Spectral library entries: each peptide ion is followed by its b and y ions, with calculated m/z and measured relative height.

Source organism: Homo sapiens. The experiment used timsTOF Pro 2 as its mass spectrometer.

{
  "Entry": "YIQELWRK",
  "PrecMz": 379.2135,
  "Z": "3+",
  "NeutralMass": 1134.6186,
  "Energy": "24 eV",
  "peakList": [
  {"x": 301.692, "i": 68, "annotation": "y4^2+"},
  {"x": 303.214, "i": 50, "annotation": "y2"},
  {"x": 405.213, "i": 49, "annotation": "b3"},
  {"x": 430.243, "i": 100, "annotation": "y6^2+"},
  {"x": 486.785, "i": 74, "annotation": "y7^2+"},
  {"x": 489.293, "i": 40, "annotation": "y3"},
  {"x": 602.377, "i": 88, "annotation": "y4"},
  {"x": 731.420, "i": 54, "annotation": "y5"},
  {"x": 859.478, "i": 64, "annotation": "y6"}
]
}

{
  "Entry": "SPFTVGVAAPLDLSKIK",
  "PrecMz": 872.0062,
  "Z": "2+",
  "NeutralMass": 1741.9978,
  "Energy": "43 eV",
  "peakList": [
  {"x": 433.208, "i": 65, "annotation": "b4"},
  {"x": 475.324, "i": 71, "annotation": "y4"},
  {"x": 532.277, "i": 100, "annotation": "b5"},
  {"x": 589.298, "i": 56, "annotation": "b6"},
  {"x": 688.366, "i": 28, "annotation": "b7"},
  {"x": 830.441, "i": 41, "annotation": "b9"},
  {"x": 984.609, "i": 49, "annotation": "y9"},
  {"x": 1055.646, "i": 37, "annotation": "y10"},
  {"x": 1154.714, "i": 26, "annotation": "y11"},
  {"x": 1155.604, "i": 35, "annotation": "b12"},
  {"x": 1211.736, "i": 12, "annotation": "y12"},
  {"x": 1310.804, "i": 21, "annotation": "y13"}
]
}

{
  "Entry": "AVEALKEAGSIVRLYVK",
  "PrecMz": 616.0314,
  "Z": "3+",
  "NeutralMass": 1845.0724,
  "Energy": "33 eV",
  "peakList": [
  {"x": 300.155, "i": 36, "annotation": "b3"},
  {"x": 371.193, "i": 28, "annotation": "b4"},
  {"x": 409.245, "i": 27, "annotation": "y3"},
  {"x": 489.311, "i": 57, "annotation": "y8^2+"},
  {"x": 517.821, "i": 45, "annotation": "y9^2+"},
  {"x": 522.329, "i": 34, "annotation": "y4"},
  {"x": 553.340, "i": 41, "annotation": "y10^2+"},
  {"x": 617.861, "i": 33, "annotation": "y11^2+"},
  {"x": 662.883, "i": 41, "annotation": "b13^2+"},
  {"x": 678.430, "i": 31, "annotation": "y5"},
  {"x": 681.909, "i": 100, "annotation": "y12^2+"},
  {"x": 719.425, "i": 42, "annotation": "b14^2+"},
  {"x": 738.451, "i": 45, "annotation": "y13^2+"},
  {"x": 741.414, "i": 26, "annotation": "b7"},
  {"x": 773.969, "i": 80, "annotation": "y14^2+"},
  {"x": 777.498, "i": 42, "annotation": "y6"},
  {"x": 800.956, "i": 29, "annotation": "b15^2+"},
  {"x": 838.491, "i": 50, "annotation": "y15^2+"},
  {"x": 850.491, "i": 35, "annotation": "b16^2+"},
  {"x": 888.025, "i": 32, "annotation": "y16^2+"},
  {"x": 890.582, "i": 28, "annotation": "y7"},
  {"x": 956.505, "i": 24, "annotation": "b10"},
  {"x": 977.614, "i": 28, "annotation": "y8"},
  {"x": 1034.636, "i": 28, "annotation": "y9"},
  {"x": 1105.673, "i": 21, "annotation": "y10"},
  {"x": 1234.715, "i": 29, "annotation": "y11"}
]
}

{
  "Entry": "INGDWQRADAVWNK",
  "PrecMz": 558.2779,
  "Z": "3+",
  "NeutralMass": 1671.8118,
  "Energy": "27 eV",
  "peakList": [
  {"x": 261.156, "i": 26, "annotation": "y2"},
  {"x": 447.235, "i": 25, "annotation": "y3"},
  {"x": 544.286, "i": 40, "annotation": "y9^2+"},
  {"x": 546.303, "i": 42, "annotation": "y4"},
  {"x": 617.341, "i": 24, "annotation": "y5"},
  {"x": 637.325, "i": 100, "annotation": "y10^2+"},
  {"x": 694.839, "i": 32, "annotation": "y11^2+"},
  {"x": 723.350, "i": 63, "annotation": "y12^2+"},
  {"x": 732.367, "i": 38, "annotation": "y6"},
  {"x": 763.860, "i": 50, "annotation": "b13^2+"},
  {"x": 780.371, "i": 59, "annotation": "y13^2+"},
  {"x": 803.405, "i": 26, "annotation": "y7"}
]
}

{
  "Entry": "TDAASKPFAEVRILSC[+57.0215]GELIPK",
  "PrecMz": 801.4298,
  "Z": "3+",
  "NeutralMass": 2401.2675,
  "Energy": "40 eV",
  "peakList": [
  {"x": 217.082, "i": 50, "annotation": "b2"},
  {"x": 244.166, "i": 46, "annotation": "y2"},
  {"x": 288.119, "i": 99, "annotation": "b3"},
  {"x": 357.250, "i": 17, "annotation": "y3"},
  {"x": 359.156, "i": 32, "annotation": "b4"},
  {"x": 446.188, "i": 42, "annotation": "b5"},
  {"x": 470.334, "i": 29, "annotation": "y4"},
  {"x": 509.746, "i": 32, "annotation": "b10^2+"},
  {"x": 574.283, "i": 28, "annotation": "b6"},
  {"x": 637.330, "i": 29, "annotation": "b12^2+"},
  {"x": 692.903, "i": 79, "annotation": "y12^2+"},
  {"x": 793.930, "i": 24, "annotation": "b15^2+"},
  {"x": 816.428, "i": 20, "annotation": "y7"},
  {"x": 818.404, "i": 23, "annotation": "b8"},
  {"x": 889.441, "i": 7, "annotation": "b9"},
  {"x": 902.457, "i": 60, "annotation": "b17^2+"},
  {"x": 903.460, "i": 17, "annotation": "y8"},
  {"x": 915.003, "i": 100, "annotation": "y16^2+"},
  {"x": 966.978, "i": 60, "annotation": "b18^2+"},
  {"x": 979.051, "i": 23, "annotation": "y17^2+"},
  {"x": 1016.544, "i": 17, "annotation": "y9"},
  {"x": 1018.484, "i": 29, "annotation": "b10"},
  {"x": 1022.567, "i": 34, "annotation": "y18^2+"},
  {"x": 1023.520, "i": 94, "annotation": "b19^2+"},
  {"x": 1058.085, "i": 35, "annotation": "y19^2+"},
  {"x": 1080.062, "i": 87, "annotation": "b20^2+"},
  {"x": 1093.604, "i": 40, "annotation": "y20^2+"},
  {"x": 1117.552, "i": 21, "annotation": "b11"},
  {"x": 1584.878, "i": 24, "annotation": "y14"},
  {"x": 1586.854, "i": 9, "annotation": "b15"}
]
}

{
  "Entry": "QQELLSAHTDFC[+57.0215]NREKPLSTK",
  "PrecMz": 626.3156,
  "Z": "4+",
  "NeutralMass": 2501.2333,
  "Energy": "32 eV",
  "peakList": [
  {"x": 335.193, "i": 22, "annotation": "y3"},
  {"x": 448.277, "i": 32, "annotation": "y4"},
  {"x": 454.235, "i": 58, "annotation": "b8^2+"},
  {"x": 499.251, "i": 67, "annotation": "b4"},
  {"x": 545.329, "i": 22, "annotation": "y5"},
  {"x": 673.424, "i": 32, "annotation": "y6"},
  {"x": 690.359, "i": 34, "annotation": "y11^2+"},
  {"x": 747.872, "i": 36, "annotation": "y12^2+"},
  {"x": 798.396, "i": 33, "annotation": "y13^2+"},
  {"x": 802.467, "i": 29, "annotation": "y7"},
  {"x": 866.925, "i": 39, "annotation": "y14^2+"},
  {"x": 907.463, "i": 11, "annotation": "b8"},
  {"x": 945.960, "i": 34, "annotation": "y16^2+"},
  {"x": 1002.502, "i": 100, "annotation": "y17^2+"}
]
}

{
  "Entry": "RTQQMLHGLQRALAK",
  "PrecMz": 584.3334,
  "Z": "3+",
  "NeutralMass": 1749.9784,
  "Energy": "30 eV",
  "peakList": [
  {"x": 386.215, "i": 74, "annotation": "b3"},
  {"x": 402.271, "i": 42, "annotation": "y4"},
  {"x": 448.232, "i": 80, "annotation": "b7^2+"},
  {"x": 497.301, "i": 100, "annotation": "y9^2+"},
  {"x": 514.273, "i": 43, "annotation": "b4"},
  {"x": 558.372, "i": 62, "annotation": "y5"},
  {"x": 597.314, "i": 20, "annotation": "b10^2+"},
  {"x": 645.314, "i": 46, "annotation": "b5"},
  {"x": 675.365, "i": 73, "annotation": "b11^2+"},
  {"x": 686.431, "i": 50, "annotation": "y6"},
  {"x": 747.422, "i": 5, "annotation": "y13^2+"},
  {"x": 758.398, "i": 73, "annotation": "b6"},
  {"x": 767.425, "i": 49, "annotation": "b13^2+"},
  {"x": 799.515, "i": 60, "annotation": "y7"},
  {"x": 802.944, "i": 71, "annotation": "b14^2+"},
  {"x": 856.536, "i": 57, "annotation": "y8"},
  {"x": 895.457, "i": 36, "annotation": "b7"},
  {"x": 993.595, "i": 66, "annotation": "y9"}
]
}

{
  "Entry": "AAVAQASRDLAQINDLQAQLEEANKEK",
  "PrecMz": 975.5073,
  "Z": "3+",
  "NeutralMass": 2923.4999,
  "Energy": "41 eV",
  "peakList": [
  {"x": 404.250, "i": 35, "annotation": "y3"},
  {"x": 518.293, "i": 78, "annotation": "y4"},
  {"x": 644.331, "i": 100, "annotation": "y11^2+"},
  {"x": 700.873, "i": 87, "annotation": "y12^2+"},
  {"x": 847.416, "i": 16, "annotation": "y7"},
  {"x": 918.982, "i": 84, "annotation": "b18^2+"},
  {"x": 983.527, "i": 77, "annotation": "b10"},
  {"x": 1054.564, "i": 10, "annotation": "b11"},
  {"x": 1159.595, "i": 49, "annotation": "y10"},
  {"x": 1242.638, "i": 86, "annotation": "y22^2+"},
  {"x": 1515.765, "i": 35, "annotation": "y13"}
]
}

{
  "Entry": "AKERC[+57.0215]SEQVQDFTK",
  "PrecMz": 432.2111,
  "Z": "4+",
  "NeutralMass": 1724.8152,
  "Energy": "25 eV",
  "peakList": [
  {"x": 248.160, "i": 37, "annotation": "y2"},
  {"x": 395.229, "i": 27, "annotation": "y3"},
  {"x": 431.198, "i": 55, "annotation": "b7^2+"},
  {"x": 495.227, "i": 43, "annotation": "b8^2+"},
  {"x": 510.256, "i": 21, "annotation": "y4"},
  {"x": 544.761, "i": 100, "annotation": "b9^2+"},
  {"x": 621.277, "i": 34, "annotation": "y10^2+"},
  {"x": 638.314, "i": 28, "annotation": "y5"},
  {"x": 666.304, "i": 25, "annotation": "b11^2+"},
  {"x": 790.362, "i": 14, "annotation": "b13^2+"},
  {"x": 861.388, "i": 26, "annotation": "b7"},
  {"x": 989.447, "i": 27, "annotation": "b8"}
]
}